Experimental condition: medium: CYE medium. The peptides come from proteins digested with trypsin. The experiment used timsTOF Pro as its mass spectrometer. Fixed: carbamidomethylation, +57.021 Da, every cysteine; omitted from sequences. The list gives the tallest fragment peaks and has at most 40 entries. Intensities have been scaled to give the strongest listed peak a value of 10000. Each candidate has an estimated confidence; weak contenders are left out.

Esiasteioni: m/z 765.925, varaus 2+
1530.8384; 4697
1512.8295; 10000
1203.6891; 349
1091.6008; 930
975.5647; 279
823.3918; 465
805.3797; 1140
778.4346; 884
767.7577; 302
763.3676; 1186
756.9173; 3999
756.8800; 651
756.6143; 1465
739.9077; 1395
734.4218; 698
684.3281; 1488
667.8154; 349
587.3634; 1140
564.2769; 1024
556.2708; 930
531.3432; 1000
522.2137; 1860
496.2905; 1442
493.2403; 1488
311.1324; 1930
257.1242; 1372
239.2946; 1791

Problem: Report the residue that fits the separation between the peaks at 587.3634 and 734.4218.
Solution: The gap equals 147.0584 and corresponds to phenylalanine (F), which has a residue mass of 147.0684.

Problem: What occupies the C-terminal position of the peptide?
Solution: R, arginine.

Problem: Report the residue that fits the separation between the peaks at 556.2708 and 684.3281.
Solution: The gap amounts to 128.0573; the matching residue is glutamine (Q) at residue mass 128.0586.

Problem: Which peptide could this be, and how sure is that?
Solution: QQALDQIFGNLKR
ID confidence: 0.99

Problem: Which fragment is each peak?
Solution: p at 1530.8384 | p-H2O++ at 756.9173 | b3-NH3 at 311.1324 | b6 at 684.3281 | b2 at 257.1242 | y5 at 587.3634 | b5 at 556.2708 | y6 at 734.4218 | y10 at 1203.6891 | y8 at 975.5647

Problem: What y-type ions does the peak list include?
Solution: y5, y6, y8 and y10.

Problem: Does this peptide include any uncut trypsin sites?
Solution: No cut occurred after K12, so the count is 1.

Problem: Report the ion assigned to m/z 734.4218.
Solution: m/z: 734.4218 | Ion: y6 | Description: the last 6 residues (FGNLKR), charge 1+

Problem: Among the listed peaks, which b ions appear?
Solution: b2, b5 and b6.